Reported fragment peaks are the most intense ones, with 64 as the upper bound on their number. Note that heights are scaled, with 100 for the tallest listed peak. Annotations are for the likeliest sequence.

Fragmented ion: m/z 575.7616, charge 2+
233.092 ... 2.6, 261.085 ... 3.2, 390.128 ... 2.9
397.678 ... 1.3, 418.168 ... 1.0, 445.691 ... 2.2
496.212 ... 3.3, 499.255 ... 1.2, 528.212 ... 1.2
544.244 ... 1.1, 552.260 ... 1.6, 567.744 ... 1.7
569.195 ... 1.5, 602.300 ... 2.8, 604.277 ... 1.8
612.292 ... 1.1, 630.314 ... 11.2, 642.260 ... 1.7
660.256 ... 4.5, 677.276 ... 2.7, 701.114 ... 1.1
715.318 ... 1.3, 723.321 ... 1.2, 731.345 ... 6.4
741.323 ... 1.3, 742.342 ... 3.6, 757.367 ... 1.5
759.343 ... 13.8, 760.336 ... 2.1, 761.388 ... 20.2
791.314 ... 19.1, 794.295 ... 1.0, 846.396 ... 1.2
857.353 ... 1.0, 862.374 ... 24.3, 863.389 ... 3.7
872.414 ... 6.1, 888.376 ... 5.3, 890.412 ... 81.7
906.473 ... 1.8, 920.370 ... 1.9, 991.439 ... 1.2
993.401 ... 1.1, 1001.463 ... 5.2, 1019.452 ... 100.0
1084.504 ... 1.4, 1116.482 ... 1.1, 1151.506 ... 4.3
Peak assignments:
| m/z | ion |
|---|---|
| 1019.452 | b8 |
| 890.412 | b7 |
| 862.374 | a7 |
| 761.388 | y6 |
| 791.314 | b6 |
| 872.414 | y7-H2O |
| 1001.463 | y8-H2O |
| 660.256 | b5-NH3 |
| 863.389 | a7 M+1 |
| 261.085 | b2 |
| 390.128 | b3 |
| 677.276 | b5 |
| 233.092 | a2 |
| 445.691 | b7²⁺ |
| 991.439 | a8 |
| 499.255 | int. RNVE |
Possible peptides:
#1 MEEMRNVEL (0.99)
Monoisotopic mass: 1149.5158 Da | Intensity explained: 77% | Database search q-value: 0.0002 | From protein: Hexokinase-2 (HK2, P52789) | Residues: 687-695 | Neutral mass: 1149.509 Da | Order taken from the database: M1-E2, M4-R5

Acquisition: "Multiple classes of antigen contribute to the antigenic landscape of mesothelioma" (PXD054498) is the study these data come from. Biological source: Homo sapiens. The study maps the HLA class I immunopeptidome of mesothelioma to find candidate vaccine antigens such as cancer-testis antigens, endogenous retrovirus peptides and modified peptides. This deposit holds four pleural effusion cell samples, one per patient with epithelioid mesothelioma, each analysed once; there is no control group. Protease digestion: not performed. Note that the instrument was Bruker Daltonics timsTOF series.